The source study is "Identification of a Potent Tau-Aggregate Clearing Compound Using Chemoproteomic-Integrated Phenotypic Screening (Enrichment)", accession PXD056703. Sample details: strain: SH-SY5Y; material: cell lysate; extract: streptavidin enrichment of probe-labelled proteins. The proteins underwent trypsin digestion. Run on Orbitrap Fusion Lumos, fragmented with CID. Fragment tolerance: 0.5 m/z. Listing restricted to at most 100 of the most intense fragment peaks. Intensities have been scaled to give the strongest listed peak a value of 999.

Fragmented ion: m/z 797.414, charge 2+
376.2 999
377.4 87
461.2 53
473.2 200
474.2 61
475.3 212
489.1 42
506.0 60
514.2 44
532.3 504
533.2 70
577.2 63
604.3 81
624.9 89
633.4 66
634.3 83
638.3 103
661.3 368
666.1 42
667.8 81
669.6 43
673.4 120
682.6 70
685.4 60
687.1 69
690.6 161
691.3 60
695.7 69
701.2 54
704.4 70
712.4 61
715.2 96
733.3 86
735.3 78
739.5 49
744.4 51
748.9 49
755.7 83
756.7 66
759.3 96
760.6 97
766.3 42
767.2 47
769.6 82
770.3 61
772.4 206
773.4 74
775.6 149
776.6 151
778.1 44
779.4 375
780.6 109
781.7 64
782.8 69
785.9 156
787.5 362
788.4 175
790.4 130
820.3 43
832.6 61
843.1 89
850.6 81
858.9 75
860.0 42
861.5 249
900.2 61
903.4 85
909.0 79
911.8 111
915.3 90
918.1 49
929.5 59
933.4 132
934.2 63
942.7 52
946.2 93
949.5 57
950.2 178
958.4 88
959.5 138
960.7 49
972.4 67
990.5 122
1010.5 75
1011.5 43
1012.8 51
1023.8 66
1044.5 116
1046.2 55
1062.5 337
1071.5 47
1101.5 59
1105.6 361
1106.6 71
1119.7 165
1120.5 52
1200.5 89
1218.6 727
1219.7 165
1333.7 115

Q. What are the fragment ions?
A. 475.3: y2, 532.3: y3, 661.3: y4, 790.4: y5, 861.5: y6, 990.5: y7, 1105.6: y8, 1218.6: y9, 1333.7: y10, 604.3: b5, 733.3: b6, 933.4: b8, 1062.5: b9, 772.4: y5-H2O, 972.4: y7-H2O, 715.2: b6-H2O, 915.3: b8-H2O, 1044.5: b9-H2O, 1101.5: b10-H2O, 1200.5: b11-H2O, 461.2: a4, 376.2: b3 or y1, 533.2: y3 M+1, 934.2: b8 M+1, 1106.6: y8 M+1, 1219.7: y9 M+1

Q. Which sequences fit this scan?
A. IFDIDEAEEGVK[TMT6plex], 99%